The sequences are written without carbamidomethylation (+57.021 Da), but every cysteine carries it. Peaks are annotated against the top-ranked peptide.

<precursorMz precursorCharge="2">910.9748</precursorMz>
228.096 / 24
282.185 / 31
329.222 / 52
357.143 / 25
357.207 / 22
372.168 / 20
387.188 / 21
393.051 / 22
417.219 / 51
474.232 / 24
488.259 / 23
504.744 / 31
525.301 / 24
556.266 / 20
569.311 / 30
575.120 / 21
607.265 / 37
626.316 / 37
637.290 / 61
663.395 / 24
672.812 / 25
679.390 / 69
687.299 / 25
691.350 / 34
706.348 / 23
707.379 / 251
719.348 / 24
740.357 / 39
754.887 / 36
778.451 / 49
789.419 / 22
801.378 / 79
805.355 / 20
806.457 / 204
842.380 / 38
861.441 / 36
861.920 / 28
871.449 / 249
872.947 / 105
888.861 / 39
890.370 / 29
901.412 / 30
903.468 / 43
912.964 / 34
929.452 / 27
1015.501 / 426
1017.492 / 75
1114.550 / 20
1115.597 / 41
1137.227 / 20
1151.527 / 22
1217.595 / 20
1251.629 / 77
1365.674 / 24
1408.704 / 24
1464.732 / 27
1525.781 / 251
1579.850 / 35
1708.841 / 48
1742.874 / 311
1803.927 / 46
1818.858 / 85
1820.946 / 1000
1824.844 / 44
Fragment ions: 417.219 y3 +QNR | 805.355 y6 +EQM | 1015.501 y8 +PL | 1114.550 y9 +V | 1251.629 y10 +H | 626.316 y10++ | 1365.674 y11 +N | 1464.732 y12 +V | 789.419 y13++ +L | 861.441 y15++ +SG | 357.207 b4 | 707.379 b7 +VNH | 806.457 b8 +V | 901.412 y7-NH3 | 679.390 a7 | 778.451 a8 | 1820.946 precursor
Proposed peptide: VSGLVNHVPLEQMQNR, probability 0.99
Mods: none | Elemental formula: C77H129N25O24S | Calculated monoisotopic mass: 1819.9363 Da | Error: -0.7 ppm | Share of listed intensity explained: 50% | Bond coverage: 9 of 15 | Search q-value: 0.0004 | Organism: Mus musculus | Cleavage: one end was not made by the enzyme | Order not shown by the fragments: S2-G3, P9-L10, E11-M13, Q14-R16

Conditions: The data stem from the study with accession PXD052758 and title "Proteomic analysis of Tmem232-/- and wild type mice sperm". Sample: Mus musculus. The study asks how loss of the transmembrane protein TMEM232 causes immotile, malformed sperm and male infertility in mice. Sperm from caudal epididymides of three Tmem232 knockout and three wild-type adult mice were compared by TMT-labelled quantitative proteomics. Enzyme: trypsin. The spectra were recorded on timsTOF Pro. Peaks come from MaxQuant's processed lists, in which most multiply charged fragments are given as 1+.